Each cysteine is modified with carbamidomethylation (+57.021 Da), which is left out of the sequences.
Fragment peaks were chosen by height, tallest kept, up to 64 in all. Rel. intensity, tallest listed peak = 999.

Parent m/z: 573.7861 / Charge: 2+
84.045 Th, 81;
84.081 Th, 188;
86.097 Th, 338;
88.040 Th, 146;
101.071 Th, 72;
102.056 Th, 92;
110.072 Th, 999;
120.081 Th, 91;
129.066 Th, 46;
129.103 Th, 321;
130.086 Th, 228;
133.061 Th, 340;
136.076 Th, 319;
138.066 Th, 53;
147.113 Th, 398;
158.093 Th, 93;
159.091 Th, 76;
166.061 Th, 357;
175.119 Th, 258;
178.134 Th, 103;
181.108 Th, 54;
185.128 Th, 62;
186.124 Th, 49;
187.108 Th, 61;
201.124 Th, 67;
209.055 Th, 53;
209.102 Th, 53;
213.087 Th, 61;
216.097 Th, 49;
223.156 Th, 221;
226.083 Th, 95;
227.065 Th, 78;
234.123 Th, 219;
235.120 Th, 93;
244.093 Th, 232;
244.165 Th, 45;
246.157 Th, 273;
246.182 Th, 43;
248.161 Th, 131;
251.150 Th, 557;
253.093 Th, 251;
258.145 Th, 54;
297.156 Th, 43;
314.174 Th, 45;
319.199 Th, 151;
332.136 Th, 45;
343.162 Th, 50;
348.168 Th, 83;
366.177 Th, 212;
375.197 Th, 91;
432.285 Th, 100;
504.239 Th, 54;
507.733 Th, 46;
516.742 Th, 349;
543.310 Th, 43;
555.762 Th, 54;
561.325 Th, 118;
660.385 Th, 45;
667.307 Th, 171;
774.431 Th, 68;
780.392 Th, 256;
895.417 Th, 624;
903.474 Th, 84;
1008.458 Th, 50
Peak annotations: 84.05 is imm(E-18), 84.08 is imm(K-17), 86.10 is imm(L/I), 88.04 is a1, 101.07 is imm(Q), 102.06 is imm(E), 129.10 is y1-18, 130.09 is y1-17, 147.11 is y1, 216.10 is a2, 226.08 is b2-18, 227.07 is b2-17, 244.09 is b2, 248.16 is y2, 314.17 is ELA internal, 319.20 is y3, 343.16 is ENV internal, 432.29 is y4, 543.31 is y5-18, 561.33 is y5, 774.43 is y7, 903.47 is y8
ID: DQENVELATK (0.99)
Mods: none | Chemical formula: C47H79N13O20 | Calculated monoisotopic mass: 1145.5564 Da | Precursor error: +1.1 ppm | Matched intensity: 31% | Protein match: E3 ubiquitin-protein ligase makorin (lep-2, Q9N373) | Location: 249-258 | Protein's organism: Caenorhabditis elegans | Measured neutral mass: 1145.558 Da | Order taken from the database: D1-Q2, N4-V5
Probable co-eluting peptide: LHDLYEEAR, 2+, precursor 573.28. Ions: 175.12 is y1, 246.16 is y2, 251.15 is b2, 366.18 is b3, 375.20 is y3, 504.24 is y4, 667.31 is y5, 780.39 is y6, 895.42 is y7

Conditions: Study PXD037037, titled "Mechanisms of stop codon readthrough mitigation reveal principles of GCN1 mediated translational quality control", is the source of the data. Species listed for the study: Caenorhabditis elegans and Homo sapiens. Protease used: trypsin. Recorded with HCD fragmentation (instrument: Q Exactive HF).